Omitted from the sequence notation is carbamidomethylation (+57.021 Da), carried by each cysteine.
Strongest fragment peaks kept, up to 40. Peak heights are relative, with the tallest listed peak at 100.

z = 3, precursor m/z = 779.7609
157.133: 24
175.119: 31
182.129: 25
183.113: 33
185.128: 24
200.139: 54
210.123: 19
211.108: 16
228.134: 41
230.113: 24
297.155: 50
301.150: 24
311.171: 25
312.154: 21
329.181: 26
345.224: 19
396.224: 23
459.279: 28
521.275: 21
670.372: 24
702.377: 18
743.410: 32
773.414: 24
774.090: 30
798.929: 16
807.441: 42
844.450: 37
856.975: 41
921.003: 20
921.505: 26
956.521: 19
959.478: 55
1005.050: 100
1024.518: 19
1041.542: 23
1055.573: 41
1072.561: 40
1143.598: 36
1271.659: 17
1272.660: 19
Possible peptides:
- QVTPAQVQFALLPAVAEDAGRR - fairly high, 90%
Chemical formula: C103H169N31O31 | Monoisotopic mass: 2336.2601 Da | Precursor mass error: +0.3 ppm | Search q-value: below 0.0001 | Organism: Ruegeria pomeroyi
Assignments: {"157.13": "int(AL-CO)", "175.12": "y1+", "185.13": "int(AL)", "200.14": "a2+", "210.12": "b2-H2O+", "211.11": "b2-NH3+", "228.13": "b2+", "297.16": "int(PAQ)", "311.17": "b3-H2O+", "312.15": "b3-NH3+", "329.18": "b3+", "396.22": "int(PAQV)", "459.28": "y4+", "521.28": "y10++", "670.37": "y19+++", "743.41": "y14++", "774.09": "parent-NH3+++", "798.93": "y15-NH3++", "807.44": "y15++", "856.98": "y16++", "921.00": "y17++", "921.51": "y17++ isotope", "956.52": "y18++", "1005.05": "y19++", "1024.52": "y10-NH3+", "1041.54": "y10+", "1055.57": "y20++"}

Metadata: The study covers Alteromonas macleodii and Ruegeria pomeroyi DSS-3. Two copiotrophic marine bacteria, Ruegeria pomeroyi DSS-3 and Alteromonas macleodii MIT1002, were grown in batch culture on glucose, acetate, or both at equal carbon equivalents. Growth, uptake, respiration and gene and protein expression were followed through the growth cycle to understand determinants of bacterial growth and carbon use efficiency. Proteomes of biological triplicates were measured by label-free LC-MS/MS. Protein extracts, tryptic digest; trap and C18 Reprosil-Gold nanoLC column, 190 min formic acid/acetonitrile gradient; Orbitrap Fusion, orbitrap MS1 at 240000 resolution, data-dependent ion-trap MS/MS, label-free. The sample: strain: DSS-3; material: cells; medium: glucose + acetate. Proteins were digested with trypsin. Instrument = Orbitrap Fusion.